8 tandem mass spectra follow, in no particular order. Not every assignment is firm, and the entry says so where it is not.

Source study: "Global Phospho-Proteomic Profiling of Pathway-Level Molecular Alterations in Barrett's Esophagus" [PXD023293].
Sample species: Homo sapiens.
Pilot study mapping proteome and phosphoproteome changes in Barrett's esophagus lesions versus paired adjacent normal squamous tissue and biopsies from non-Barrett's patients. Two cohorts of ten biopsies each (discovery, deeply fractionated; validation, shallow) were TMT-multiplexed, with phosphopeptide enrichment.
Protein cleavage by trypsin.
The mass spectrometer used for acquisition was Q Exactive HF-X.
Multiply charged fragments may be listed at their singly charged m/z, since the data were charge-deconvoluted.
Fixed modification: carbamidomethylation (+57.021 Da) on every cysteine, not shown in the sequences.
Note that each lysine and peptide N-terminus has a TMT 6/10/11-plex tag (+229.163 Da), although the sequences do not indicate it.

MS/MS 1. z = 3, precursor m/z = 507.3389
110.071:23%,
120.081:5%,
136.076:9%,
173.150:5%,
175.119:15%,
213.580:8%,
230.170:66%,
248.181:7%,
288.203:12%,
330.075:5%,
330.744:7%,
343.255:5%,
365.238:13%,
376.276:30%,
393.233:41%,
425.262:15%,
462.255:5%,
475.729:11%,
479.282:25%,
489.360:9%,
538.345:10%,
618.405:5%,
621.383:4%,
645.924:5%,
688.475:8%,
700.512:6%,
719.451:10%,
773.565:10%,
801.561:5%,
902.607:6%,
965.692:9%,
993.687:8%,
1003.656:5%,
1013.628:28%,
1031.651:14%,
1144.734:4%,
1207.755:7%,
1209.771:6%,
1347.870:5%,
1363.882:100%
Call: KTLTELK
Assignment confidence: 99%
Next best: none in contention
Formula: C61[13C]12H129N12[15N]3O18 | Share of listed intensity explained: 30%
Peaks accounted for: 376.276 [y1+], 489.360 [y2+], 618.405 [y3+], 719.451 [y4+], 688.475 [b2+], 801.561 [b3+], 902.607 [b4+], 1031.651 [b5+], 1144.734 [b6+], 773.565 [a3+], 1003.656 [a5+], 230.170 [intact tag]

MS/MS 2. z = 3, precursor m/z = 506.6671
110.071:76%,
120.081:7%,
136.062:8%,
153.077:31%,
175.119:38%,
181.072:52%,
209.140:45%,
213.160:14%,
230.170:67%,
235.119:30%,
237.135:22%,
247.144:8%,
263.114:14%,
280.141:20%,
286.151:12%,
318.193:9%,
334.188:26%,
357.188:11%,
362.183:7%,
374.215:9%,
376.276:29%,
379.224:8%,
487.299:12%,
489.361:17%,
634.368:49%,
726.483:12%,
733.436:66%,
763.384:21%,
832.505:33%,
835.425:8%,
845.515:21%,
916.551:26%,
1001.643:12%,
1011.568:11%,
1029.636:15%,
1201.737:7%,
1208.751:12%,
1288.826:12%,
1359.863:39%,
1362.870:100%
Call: EKEALIK
Assignment confidence: 75%
Next best: EKEAILK, probability 15%
Peaks accounted for for the first candidate: 376.276 [y1+], 489.361 [y2+], 845.515 [b3+], 916.551 [b4+], 1029.636 [b5+], 1001.643 [a5+], 230.170 [intact tag]

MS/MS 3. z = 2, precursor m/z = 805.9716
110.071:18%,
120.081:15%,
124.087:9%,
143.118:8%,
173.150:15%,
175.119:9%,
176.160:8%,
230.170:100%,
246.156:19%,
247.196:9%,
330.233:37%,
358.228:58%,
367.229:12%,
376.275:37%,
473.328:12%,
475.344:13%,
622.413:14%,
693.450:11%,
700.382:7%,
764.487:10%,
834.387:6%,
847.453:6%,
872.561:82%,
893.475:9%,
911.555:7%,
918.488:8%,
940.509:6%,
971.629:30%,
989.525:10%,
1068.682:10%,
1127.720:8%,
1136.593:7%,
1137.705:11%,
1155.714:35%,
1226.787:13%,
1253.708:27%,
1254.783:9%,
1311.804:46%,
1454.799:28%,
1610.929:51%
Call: QPSSAFAAFVK
Assignment confidence: 99%
Next best: none in contention
Formula: C70[13C]8H121N15[15N]2O19 | Share of listed intensity explained: 50% | Protein: Complement C3 (C3, P01024)
Peaks accounted for: 376.275 [y1+], 475.344 [y2+], 622.413 [y3+], 693.450 [y4+], 764.487 [y5+], 911.555 [y6+], 1253.708 [y10+], 358.228 [b1+], 700.382 [b5+], 847.453 [b6+], 918.488 [b7+], 989.525 [b8+], 1136.593 [b9+], 330.233 [a1+], 1610.929 [parent+], 120.081 [imm. F], 230.170 [intact tag]

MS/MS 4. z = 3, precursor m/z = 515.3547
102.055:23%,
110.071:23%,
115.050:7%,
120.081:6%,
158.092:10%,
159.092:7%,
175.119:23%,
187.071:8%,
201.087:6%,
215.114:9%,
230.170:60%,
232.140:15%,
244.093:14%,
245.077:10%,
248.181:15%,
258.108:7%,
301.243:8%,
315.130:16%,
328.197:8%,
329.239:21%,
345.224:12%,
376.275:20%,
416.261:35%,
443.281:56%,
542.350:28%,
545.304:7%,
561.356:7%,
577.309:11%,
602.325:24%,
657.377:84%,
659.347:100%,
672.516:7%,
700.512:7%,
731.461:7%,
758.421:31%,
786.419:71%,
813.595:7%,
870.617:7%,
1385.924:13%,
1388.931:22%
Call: KLLGLGQK
Assignment confidence: 90%
Next best: none in contention
Formula: C63[13C]12H133N14[15N]3O16 | Share of listed intensity explained: 14% | Protein: Nuclear autoantigenic sperm protein (NASP, P49321)
Peaks accounted for: 376.275 [y1+], 561.356 [y3+], 731.461 [y5+], 700.512 [b2+], 813.595 [b3+], 870.617 [b4+], 672.516 [a2+], 230.170 [intact tag]

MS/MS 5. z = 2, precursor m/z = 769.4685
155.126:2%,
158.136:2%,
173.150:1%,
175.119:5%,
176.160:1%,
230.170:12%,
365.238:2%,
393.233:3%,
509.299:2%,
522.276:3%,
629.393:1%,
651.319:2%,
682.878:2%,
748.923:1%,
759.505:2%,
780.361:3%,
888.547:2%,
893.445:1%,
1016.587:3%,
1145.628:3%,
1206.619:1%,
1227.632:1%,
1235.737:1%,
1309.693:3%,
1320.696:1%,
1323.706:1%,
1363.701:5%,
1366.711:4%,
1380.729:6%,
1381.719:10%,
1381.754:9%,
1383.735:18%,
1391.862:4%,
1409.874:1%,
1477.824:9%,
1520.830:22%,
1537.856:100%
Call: KANFKDQ
Assignment confidence: 60%
Next best: none in contention
Peaks accounted for: 1391.862 [b6+], 230.170 [intact tag]

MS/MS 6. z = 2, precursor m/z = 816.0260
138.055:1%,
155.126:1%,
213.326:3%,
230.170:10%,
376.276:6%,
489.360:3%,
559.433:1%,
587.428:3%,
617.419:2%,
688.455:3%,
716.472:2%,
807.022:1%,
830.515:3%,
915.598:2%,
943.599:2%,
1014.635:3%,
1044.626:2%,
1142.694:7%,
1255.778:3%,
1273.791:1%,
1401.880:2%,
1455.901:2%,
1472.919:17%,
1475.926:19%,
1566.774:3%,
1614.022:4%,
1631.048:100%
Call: KENIAQLK
Assignment confidence: 99%
Next best: none in contention
Formula: C65[13C]12H134N15[15N]3O19 | Share of listed intensity explained: 74% | Protein: Guanylate-binding protein 6 (GBP6, Q6ZN66)
Peaks accounted for: 376.276 [y1+], 489.360 [y2+], 617.419 [y3+], 688.455 [y4+], 1044.626 [y7+], 587.428 [b1+], 716.472 [b2+], 830.515 [b3+], 943.599 [b4+], 1014.635 [b5+], 1142.694 [b6+], 1255.778 [b7+], 559.433 [a1+], 915.598 [a4+], 807.022 [parent-H2O++], 1631.048 [parent+], 230.170 [intact tag]

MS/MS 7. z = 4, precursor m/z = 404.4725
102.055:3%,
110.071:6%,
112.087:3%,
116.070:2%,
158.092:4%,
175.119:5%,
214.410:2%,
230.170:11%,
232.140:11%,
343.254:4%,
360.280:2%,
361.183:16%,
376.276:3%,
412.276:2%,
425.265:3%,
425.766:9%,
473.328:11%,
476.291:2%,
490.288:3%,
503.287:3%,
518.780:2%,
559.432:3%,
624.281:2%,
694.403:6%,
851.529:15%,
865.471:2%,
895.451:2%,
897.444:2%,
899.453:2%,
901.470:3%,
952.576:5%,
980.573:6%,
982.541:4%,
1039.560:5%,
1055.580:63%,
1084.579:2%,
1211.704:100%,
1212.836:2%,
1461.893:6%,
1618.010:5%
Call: LCTEQGSHPK
Assignment confidence: 90%
Next best: none in contention
Formula: C63[13C]8H117N17[15N]2O21S | Share of listed intensity explained: 13% | Protein: Myosin-11 (MYH11, P35749)
Peaks accounted for: 376.276 [y1+], 473.328 [y2+], 343.254 [b1+], 503.287 [b2+], 865.471 [y6-NH3+], 102.055 [imm. E], 110.071 [imm. H], 230.170 [intact tag]

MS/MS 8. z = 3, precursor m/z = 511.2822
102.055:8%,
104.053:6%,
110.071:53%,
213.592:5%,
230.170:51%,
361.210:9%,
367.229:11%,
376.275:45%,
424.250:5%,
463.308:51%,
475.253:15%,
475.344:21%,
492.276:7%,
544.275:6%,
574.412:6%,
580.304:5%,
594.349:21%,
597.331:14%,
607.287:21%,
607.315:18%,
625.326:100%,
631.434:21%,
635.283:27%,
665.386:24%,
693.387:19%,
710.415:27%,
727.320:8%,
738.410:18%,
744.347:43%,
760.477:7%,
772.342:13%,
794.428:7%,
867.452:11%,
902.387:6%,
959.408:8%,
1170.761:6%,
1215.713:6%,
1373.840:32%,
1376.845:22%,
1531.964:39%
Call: HGSNIEAMSK
Assignment confidence: 99%
Next best: none in contention
Formula: C59[13C]8H112N16[15N]2O20S | Share of listed intensity explained: 57% | Protein: Acetyl-CoA acetyltransferase, cytosolic (ACAT2, Q9BWD1)
Peaks accounted for: 376.275 [y1+], 463.308 [y2+], 594.349 [y3+], 665.386 [y4+], 794.428 [y5+], 367.229 [b1+], 424.250 [b2+], 625.326 [b4+], 738.410 [b5+], 867.452 [b6+], 607.315 [b4-H2O+], 597.331 [a4+], 710.415 [a5+], 102.055 [imm. E], 104.053 [imm. M], 110.071 [imm. H], 230.170 [intact tag]